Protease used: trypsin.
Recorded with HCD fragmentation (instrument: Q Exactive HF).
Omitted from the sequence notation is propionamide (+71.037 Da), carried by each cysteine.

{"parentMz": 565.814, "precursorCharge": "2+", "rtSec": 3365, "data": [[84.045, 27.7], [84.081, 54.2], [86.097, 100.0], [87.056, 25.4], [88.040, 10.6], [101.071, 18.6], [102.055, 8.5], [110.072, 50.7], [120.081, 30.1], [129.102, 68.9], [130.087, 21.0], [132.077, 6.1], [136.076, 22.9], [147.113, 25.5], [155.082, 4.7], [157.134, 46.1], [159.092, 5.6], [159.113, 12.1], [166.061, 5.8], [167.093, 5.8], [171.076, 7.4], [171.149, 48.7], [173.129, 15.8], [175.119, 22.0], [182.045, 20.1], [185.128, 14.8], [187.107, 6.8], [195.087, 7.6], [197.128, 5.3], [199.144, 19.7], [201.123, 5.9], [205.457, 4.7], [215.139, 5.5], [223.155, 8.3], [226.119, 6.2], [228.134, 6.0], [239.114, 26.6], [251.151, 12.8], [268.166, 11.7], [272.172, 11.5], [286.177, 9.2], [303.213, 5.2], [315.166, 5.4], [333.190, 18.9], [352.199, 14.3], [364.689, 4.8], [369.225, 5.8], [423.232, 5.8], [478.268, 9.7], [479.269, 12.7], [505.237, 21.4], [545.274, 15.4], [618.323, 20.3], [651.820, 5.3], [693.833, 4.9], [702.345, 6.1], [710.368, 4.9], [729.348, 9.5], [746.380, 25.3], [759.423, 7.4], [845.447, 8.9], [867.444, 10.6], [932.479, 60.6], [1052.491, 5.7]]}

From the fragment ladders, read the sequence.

Since the precursor at m/z 565.814 has charge 2+, its neutral mass is 1129.613 Da.

For the y series, read from the C-terminus and start from water plus a proton (19.018):
y1 175.119: +156.101 = R
y3 333.190: +158.071 = possibly A + S, or G + T
y5 505.237: +172.047 = possibly D + G
y6 618.323: +113.086 = L/I
y7 746.380: +128.057 = Q
y8 845.447: +99.067 = V
y9 932.479: +87.032 = S
From the last y ion to the whole peptide (MH+): 198.14 = possibly V + V

b series, read from the N-terminus, starting from a proton (1.007):
b2 199.144: +198.137 = possibly V + V
b3 286.177: +87.033 = S

Partial sequence: (198.137 Da)SVQL(172.047 Da)(158.071 Da)R. L is written for L/I.

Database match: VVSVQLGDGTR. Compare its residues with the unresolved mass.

- VV: calculated 198.137, observed 198.137
- GD: calculated 172.048, observed 172.047
- GT: calculated 158.069, observed 158.071
Peptide mass: 1129.609 Da (calculated).

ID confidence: firm, 99%
Peak identities: 84.045: immonium Q-NH3, 86.097: immonium L/I, 88.040: immonium D, 101.071: immonium Q, 171.149: a2, 175.119: y1, 199.144: b2, 268.166: b3-H2O, 286.177: b3, 315.166: int(SVQ), 333.190: y3, 364.689: y7-H2O^2, 423.232: y8^2, 505.237: y5, 618.323: y6, 729.348: y7-NH3, 746.380: y7, 845.447: y8, 932.479: y9